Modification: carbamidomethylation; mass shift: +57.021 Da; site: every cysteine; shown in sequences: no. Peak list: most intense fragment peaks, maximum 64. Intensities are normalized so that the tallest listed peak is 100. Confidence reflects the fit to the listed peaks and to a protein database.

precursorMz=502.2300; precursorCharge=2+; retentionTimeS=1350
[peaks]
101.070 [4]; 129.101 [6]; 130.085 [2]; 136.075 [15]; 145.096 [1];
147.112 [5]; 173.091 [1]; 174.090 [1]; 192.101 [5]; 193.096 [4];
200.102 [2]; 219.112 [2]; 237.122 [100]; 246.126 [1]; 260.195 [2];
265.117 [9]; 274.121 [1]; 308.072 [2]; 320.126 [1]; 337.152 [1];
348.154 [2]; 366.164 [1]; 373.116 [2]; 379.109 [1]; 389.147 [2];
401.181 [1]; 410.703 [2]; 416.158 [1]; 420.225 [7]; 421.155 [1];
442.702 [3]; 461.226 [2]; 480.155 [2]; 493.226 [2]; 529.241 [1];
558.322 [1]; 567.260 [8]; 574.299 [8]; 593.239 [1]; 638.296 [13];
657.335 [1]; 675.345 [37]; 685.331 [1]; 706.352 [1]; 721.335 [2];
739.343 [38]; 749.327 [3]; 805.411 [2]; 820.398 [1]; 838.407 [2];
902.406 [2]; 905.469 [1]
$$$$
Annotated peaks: 147.112: y1 +K; 260.195: y2 +L; 420.225: y3 +C; 567.260: y4 +M[Oxidation]; 638.296: y5 +A; 739.343: y6 +T; 902.406: y7 +Y; 265.117: b2 +TY; 366.164: b3 +T; 129.101: y1-18; 130.085: y1-17; 574.299: y5-64; 675.345: y6-64; 721.335: y6-18; 838.407: y7-64; 442.702: y7-18^2; 348.154: b3-18; 237.122: a2; 493.226: parent-18^2; 145.096: internal TA-28; 173.091: internal TA; 246.126: internal CL-28; 274.121: internal CL; 308.072: internal M[Oxidation]C; 320.126: internal TAM[Oxidation]; 379.109: internal AM[Oxidation]C; 421.155: internal M[Oxidation]CL; 480.155: internal TAM[Oxidation]C; 136.075: Y immonium
Call: TYTAM[Oxidation]CLK (confidence 0.99)
Chemical formula: C42H70N10O14S2
Theoretical neutral mass: 1002.4514 Da
Mass error: -6.0 ppm
Intensity explained: 87%
Organism: Flavobacterium johnsoniae

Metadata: The sample under study is from Flavobacterium johnsoniae UW101. Sample details: strain: UW101; material: soluble fraction; extract: SDS-PAGE gel bands, trypsin digest. The protease used was trypsin. Recorded on Orbitrap Fusion Lumos.